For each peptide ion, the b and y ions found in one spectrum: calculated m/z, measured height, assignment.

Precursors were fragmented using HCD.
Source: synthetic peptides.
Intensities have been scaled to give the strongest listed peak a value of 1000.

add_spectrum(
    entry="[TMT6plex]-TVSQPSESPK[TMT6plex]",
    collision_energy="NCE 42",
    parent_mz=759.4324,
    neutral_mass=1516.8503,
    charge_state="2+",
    data={331.218: (610, "b1"), 376.276: (270, "y1"), 430.286: (410, "b2"), 473.328: (1000, "y2"), 517.318: (490, "b3"), 560.361: (320, "y3"), 645.377: (390, "b4"), 689.403: (110, "y4"), 776.435: (70, "y5"), 829.462: (80, "b6"), 873.488: (600, "y6"), 958.504: (150, "b7"), 1045.536: (70, "b8"), 1088.578: (100, "y8")}
)

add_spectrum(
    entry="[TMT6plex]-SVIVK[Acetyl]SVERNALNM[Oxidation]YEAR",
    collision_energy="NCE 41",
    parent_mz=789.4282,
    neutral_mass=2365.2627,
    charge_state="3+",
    data={175.119: (760, "y1"), 246.156: (1000, "y2"), 317.202: (460, "b1"), 375.199: (100, "y3"), 399.768: (80, "b5++"), 416.271: (530, "b2"), 443.284: (40, "b6++"), 529.355: (730, "b3"), 538.262: (120, "y4"), 628.423: (440, "b4"), 635.390: (70, "b9++"), 692.411: (90, "b10++"), 727.930: (230, "b11++"), 784.472: (180, "b12++"), 798.529: (240, "b5"), 841.494: (250, "b13++"), 885.561: (140, "b6"), 919.465: (140, "y15++")}
)

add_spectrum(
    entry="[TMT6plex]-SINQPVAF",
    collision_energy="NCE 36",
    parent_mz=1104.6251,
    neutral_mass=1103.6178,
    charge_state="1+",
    data={166.086: (20, "y1"), 237.123: (30, "y2"), 317.202: (720, "b1"), 430.286: (370, "b2"), 433.245: (70, "y4"), 544.329: (1000, "b3"), 672.388: (980, "b4"), 769.441: (140, "b5"), 868.509: (200, "b6"), 939.546: (80, "b7")}
)

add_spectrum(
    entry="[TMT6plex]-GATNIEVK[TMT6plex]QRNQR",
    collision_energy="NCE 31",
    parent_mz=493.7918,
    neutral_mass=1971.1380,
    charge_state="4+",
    data={175.119: (182, "y1"), 358.229: (91, "b2"), 386.574: (1000, "y7+++"), 459.276: (91, "b3"), 573.322: (455, "y4"), 600.016: (182, "b12+++"), 815.446: (91, "b6")}
)

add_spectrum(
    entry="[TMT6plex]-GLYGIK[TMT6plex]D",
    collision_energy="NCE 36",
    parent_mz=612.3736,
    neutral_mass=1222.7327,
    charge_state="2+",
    data={287.192: (640, "b1"), 400.276: (1000, "b2"), 491.303: (660, "y2"), 545.855: (670, "b6++"), 563.339: (650, "b3"), 604.387: (220, "y3"), 620.361: (920, "b4"), 661.408: (840, "y4"), 733.445: (820, "b5"), 824.472: (880, "y5"), 937.556: (310, "y6")}
)

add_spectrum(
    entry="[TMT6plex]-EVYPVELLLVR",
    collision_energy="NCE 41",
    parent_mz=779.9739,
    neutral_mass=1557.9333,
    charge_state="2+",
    data={175.119: (650, "y1"), 274.187: (80, "y2"), 359.213: (1000, "b1"), 387.271: (90, "y3"), 458.281: (630, "b2"), 500.355: (70, "y4"), 613.440: (230, "y5"), 621.345: (800, "b3"), 718.397: (50, "b4"), 742.482: (60, "y6"), 817.466: (180, "b5"), 841.551: (40, "y7"), 938.603: (320, "y8"), 946.508: (480, "b6"), 1059.592: (150, "b7"), 1101.667: (100, "y9"), 1172.676: (40, "b8"), 1200.735: (80, "y10")}
)

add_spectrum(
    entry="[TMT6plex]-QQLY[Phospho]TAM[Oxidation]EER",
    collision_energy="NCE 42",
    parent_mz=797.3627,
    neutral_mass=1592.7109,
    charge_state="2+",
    data={175.119: (1000, "y1"), 304.162: (800, "y2"), 358.229: (760, "b1"), 433.204: (160, "y3"), 486.287: (700, "b2"), 599.371: (530, "b3"), 842.401: (200, "b4"), 943.449: (100, "b5"), 1014.486: (110, "b6")}
)

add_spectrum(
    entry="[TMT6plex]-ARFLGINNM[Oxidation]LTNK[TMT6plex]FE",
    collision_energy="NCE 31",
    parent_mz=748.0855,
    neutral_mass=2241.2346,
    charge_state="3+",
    data={501.308: (200, "b7++"), 558.330: (600, "b8++"), 631.847: (1000, "b9++"), 652.387: (200, "y3"), 688.390: (400, "b10++"), 738.913: (400, "b11++"), 766.430: (600, "y4"), 867.477: (800, "y5"), 980.561: (400, "y6")}
)

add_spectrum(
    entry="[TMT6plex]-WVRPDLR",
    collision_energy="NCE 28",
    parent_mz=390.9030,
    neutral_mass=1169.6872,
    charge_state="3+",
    data={175.119: (56, "y1"), 250.645: (56, "y4++"), 288.203: (667, "y2"), 336.213: (139, "b3++"), 416.250: (56, "b1"), 442.253: (1000, "b5++"), 498.795: (56, "b6++"), 500.283: (139, "y4"), 515.318: (56, "b2")}
)

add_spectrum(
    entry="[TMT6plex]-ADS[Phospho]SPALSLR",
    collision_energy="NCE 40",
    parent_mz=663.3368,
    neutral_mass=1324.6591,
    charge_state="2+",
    data={175.119: (1000, "y1"), 288.203: (120, "y2"), 301.207: (280, "b1"), 375.235: (120, "y3"), 416.234: (720, "b2"), 488.319: (60, "y4"), 559.356: (40, "y5"), 656.409: (290, "y6"), 670.265: (30, "b4"), 743.441: (240, "y7"), 838.355: (100, "b6")}
)

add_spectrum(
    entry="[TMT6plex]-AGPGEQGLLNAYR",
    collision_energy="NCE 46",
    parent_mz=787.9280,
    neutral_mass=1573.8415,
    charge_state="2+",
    data={175.119: (1000, "y1"), 301.207: (790, "b1"), 338.182: (170, "y2"), 358.229: (630, "b2"), 409.219: (280, "y3"), 455.282: (40, "b3"), 512.303: (430, "b4"), 523.262: (150, "y4"), 636.346: (110, "y5"), 641.346: (590, "b5"), 769.404: (310, "b6"), 806.452: (120, "y7"), 826.426: (850, "b7"), 934.510: (150, "y8"), 939.510: (160, "b8"), 1063.553: (50, "y9"), 1120.575: (70, "y10"), 1217.627: (80, "y11"), 1274.649: (90, "y12")}
)

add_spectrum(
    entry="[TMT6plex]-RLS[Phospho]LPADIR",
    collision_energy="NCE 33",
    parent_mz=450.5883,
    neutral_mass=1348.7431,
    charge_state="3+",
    data={175.119: (100, "y1"), 193.639: (60, "b1++"), 250.181: (20, "b2++"), 286.164: (70, "y5++"), 288.203: (1000, "y2"), 333.681: (50, "b3++"), 386.271: (10, "b1"), 403.230: (10, "y3"), 474.267: (70, "y4"), 531.781: (180, "b7++"), 571.320: (170, "y5"), 684.404: (30, "y6")}
)

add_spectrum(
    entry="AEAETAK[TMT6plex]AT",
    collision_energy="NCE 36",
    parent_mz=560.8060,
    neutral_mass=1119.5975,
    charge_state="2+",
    data={120.066: (80, "y1"), 201.087: (1000, "b2"), 272.124: (330, "b3"), 501.277: (400, "b8++"), 548.361: (410, "y3"), 619.398: (420, "y4"), 720.445: (730, "y5"), 849.488: (280, "y6"), 920.525: (290, "y7")}
)

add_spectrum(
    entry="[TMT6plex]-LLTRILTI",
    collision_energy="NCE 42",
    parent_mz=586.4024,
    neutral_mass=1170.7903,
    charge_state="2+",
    data={132.102: (133, "y1"), 233.150: (453, "y2"), 343.254: (667, "b1"), 346.234: (13, "y3"), 357.247: (840, "b4++"), 413.789: (147, "b5++"), 456.338: (1000, "b2"), 470.331: (240, "b6++"), 520.855: (133, "b7++"), 557.386: (293, "b3"), 615.419: (67, "y5"), 713.487: (27, "b4"), 716.466: (213, "y6"), 826.571: (13, "b5"), 829.551: (347, "y7"), 939.655: (27, "b6")}
)